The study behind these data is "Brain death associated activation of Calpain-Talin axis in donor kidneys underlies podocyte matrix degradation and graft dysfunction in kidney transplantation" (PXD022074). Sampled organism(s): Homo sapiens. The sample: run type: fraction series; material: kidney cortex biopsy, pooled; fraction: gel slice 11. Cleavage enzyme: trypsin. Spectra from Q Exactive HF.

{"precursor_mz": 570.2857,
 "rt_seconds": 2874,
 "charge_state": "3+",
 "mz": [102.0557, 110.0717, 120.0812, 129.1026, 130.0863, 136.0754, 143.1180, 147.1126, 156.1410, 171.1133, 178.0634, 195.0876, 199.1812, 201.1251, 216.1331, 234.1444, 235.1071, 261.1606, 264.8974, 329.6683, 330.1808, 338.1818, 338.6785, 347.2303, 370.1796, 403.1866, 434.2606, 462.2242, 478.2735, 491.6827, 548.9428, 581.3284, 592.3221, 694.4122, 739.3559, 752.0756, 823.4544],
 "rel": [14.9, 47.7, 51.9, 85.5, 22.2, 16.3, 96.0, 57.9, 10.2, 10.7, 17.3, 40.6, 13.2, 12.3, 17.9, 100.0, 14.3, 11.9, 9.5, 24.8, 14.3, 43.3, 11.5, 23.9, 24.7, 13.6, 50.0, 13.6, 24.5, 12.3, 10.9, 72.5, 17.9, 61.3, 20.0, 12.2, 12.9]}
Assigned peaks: 102.0557 (immonium E), 110.0717 (immonium H), 120.0812 (immonium F), 129.1026 (y1-H2O), 130.0863 (y1-NH3), 143.1180 (a2), 147.1126 (y1), 171.1133 (b2), 195.0876 (int GH), 201.1251 (int SI), 216.1331 (y2-H2O), 234.1444 (y2), 235.1071 (int FS), 261.1606 (int LF), 347.2303 (y3), 370.1796 (b7^2), 434.2606 (y4), 478.2735 (b5), 581.3284 (y5), 592.3221 (b6), 694.4122 (y6), 739.3559 (b7), 823.4544 (y7)
Proposed peptide: GLGHINM[Oxidation]M[Oxidation]ELFSISK [confident, 99%]
Mass error: +1.7 ppm; Explained intensity: 80%; Backbone bonds with an ion: 11 of 14; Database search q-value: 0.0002; From protein: Phosphoenolpyruvate carboxykinase, cytosolic [GTP] (PCK1, P35558); Residues: 568-582; Species: Homo sapiens